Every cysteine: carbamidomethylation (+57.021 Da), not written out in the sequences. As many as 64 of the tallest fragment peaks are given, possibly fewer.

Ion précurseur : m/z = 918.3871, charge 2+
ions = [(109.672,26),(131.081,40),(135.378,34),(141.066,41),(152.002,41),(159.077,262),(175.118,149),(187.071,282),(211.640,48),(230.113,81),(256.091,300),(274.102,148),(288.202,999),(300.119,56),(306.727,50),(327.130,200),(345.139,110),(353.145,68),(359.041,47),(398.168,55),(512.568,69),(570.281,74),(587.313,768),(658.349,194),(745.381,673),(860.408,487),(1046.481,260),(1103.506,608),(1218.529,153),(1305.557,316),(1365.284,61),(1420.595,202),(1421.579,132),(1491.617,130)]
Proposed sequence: GESAADSDGWDSAPSDLR - 99%
PTMs: none
Error: -0.5 ppm
Matched intensity: 91%
Bonds covered: 14 of 17
Residues the ladder does not order: G1-E2, P14-D16
Matched peaks: {"175.118": "y1", "288.202": "y2", "587.313": "y5", "658.349": "y6", "745.381": "y7", "860.408": "y8", "1046.481": "y9", "1103.506": "y10", "1218.529": "y11", "1305.557": "y12", "1420.595": "y13", "1491.617": "y14", "187.071": "b2", "274.102": "b3", "345.139": "b4", "570.281": "y5-NH3", "256.091": "b3-H2O", "327.130": "b4-H2O", "398.168": "b5-H2O", "159.077": "a2", "230.113": "internal SAA", "300.119": "internal PSD"}

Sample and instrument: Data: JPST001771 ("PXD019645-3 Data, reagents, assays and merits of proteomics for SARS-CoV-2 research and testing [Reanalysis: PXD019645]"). Sample details: material: cells. Proteolysis: trypsin. Mass spectrometer used: Orbitrap Fusion Lumos.